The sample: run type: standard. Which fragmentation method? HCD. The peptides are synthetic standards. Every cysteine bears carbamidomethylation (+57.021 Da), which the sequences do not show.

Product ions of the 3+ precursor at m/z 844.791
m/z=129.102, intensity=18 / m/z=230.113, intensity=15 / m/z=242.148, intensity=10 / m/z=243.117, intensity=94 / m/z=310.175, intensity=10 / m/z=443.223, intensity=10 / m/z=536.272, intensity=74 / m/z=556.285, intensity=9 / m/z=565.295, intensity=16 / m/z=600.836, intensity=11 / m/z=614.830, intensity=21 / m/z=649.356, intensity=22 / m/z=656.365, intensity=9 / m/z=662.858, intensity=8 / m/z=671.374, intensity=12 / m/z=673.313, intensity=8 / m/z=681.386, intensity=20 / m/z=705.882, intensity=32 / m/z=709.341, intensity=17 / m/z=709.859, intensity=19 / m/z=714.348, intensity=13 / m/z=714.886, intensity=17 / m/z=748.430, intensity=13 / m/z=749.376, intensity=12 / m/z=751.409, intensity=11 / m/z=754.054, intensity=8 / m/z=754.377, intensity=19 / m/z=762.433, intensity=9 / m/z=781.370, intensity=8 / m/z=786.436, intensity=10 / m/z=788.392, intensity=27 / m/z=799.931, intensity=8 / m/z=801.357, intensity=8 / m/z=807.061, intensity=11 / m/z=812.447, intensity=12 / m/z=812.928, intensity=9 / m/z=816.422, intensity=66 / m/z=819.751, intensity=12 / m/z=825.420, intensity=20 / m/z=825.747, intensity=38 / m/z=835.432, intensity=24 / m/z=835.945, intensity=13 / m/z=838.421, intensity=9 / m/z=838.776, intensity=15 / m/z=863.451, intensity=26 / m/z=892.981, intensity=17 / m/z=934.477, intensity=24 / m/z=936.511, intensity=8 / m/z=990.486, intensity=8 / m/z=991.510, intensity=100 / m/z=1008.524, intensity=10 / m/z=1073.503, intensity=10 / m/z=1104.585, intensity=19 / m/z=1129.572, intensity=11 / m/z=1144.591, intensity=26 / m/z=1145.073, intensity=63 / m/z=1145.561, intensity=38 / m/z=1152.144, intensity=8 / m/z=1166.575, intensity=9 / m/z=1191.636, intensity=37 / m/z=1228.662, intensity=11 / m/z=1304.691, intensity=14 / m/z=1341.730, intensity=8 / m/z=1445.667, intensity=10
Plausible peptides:
* TQNVTEKVTQVLSLGADVLPEYK: firm, 99%
PTMs: none
Formula: C112H186N28O38
Intensity explained: 47%
Backbone bonds with an ion: 14 of 22
Order taken from the database: T1-Q2, N3-V4, T5-E6, K7-Q10, P20-E21, Y22-K23
Matched peaks: 310.175: y2 +YK, 536.272: y4 +PE, 649.356: y5 +L, 748.430: y6 +V, 863.451: y7 +D, 934.477: y8 +A, 991.510: y9 +G, 1104.585: y10 +L, 1191.636: y11 +S, 1304.691: y12 +L, 1152.144: y21²⁺, 230.113: b2 +TQ, 443.223: b4 +NV, 673.313: b6 +TE, 1129.572: b10, 565.295: b10²⁺, 1228.662: b11 +V, 614.830: b11²⁺, 1341.730: b12 +L, 671.374: b12²⁺, 714.886: b13²⁺ +S, 799.931: b15²⁺ +LG, 892.981: b17²⁺ +AD, 129.102: y1-H2O, 556.285: b10-H2O²⁺, 662.858: b12-NH3²⁺, 705.882: b13-H2O²⁺, 762.433: b14-H2O²⁺, 838.776: prec-H2O³⁺, 242.148: int LGA